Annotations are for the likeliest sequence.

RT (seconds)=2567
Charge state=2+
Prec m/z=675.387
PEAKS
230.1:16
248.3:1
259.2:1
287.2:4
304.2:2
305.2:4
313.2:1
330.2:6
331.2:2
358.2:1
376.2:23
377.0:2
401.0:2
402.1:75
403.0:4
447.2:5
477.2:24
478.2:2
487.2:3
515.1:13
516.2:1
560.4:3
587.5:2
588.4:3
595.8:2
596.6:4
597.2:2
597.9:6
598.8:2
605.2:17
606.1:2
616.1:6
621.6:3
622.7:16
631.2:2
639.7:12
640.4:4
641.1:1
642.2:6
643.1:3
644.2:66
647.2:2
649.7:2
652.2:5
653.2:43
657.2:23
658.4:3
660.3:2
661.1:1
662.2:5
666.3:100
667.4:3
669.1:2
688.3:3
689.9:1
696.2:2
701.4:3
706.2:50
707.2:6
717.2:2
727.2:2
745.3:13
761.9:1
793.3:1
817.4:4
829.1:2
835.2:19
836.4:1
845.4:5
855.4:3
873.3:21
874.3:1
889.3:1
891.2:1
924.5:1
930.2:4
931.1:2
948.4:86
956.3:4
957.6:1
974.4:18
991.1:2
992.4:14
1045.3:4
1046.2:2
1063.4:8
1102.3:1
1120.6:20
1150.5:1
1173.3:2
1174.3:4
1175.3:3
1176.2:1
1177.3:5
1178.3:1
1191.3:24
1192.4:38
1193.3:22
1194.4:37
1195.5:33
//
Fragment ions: y1 (376.2); y1 isotope (377.0); b2 (402.1); b2 isotope (403.0); y2 (477.2); y2 isotope (478.2); a3 (487.2); b3 (515.1); b3 isotope (516.2); y3 (605.2); y3 isotope (606.1); b4 (644.2); prec-H2O²⁺ (666.3); y4-H2O (688.3); y4 (706.2); y4 isotope (707.2); a5 (717.2); b5 (745.3); y5-H2O (817.4); y5 (835.2); y5 isotope (836.4); b6-H2O (855.4); b6 (873.3); b6 isotope (874.3); y6 (948.4); b7-H2O (956.3); b7 (974.4); y7 (1063.4)
Proposed peptides:
- [TMT6plex]-GDLETQTK[TMT6plex] - secure
Modifications: a TMT 6/10/11-plex tag on the N-terminus and a TMT 6/10/11-plex tag on K8; Elemental formula: C52[13C]8H102N12[15N]2O20; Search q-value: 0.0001; From protein: CAP-GLY domain containing linker protein 1 (Clip1, D3Z2Z1); Location: 452-459; Precursor neutral mass: 1348.759 Da; Order not fixed by the main ion series: none

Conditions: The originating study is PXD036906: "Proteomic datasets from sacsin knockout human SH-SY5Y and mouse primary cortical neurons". Organism of origin: Mus musculus. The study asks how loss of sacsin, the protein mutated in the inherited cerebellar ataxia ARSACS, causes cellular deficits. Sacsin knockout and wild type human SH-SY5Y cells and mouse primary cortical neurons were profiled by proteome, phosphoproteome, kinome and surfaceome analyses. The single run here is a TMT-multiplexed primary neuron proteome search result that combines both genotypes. Protease for the digest: trypsin. MS/MS fragmentation: CID. Fragments were measured at unit resolution, so match them within 0.5 m/z.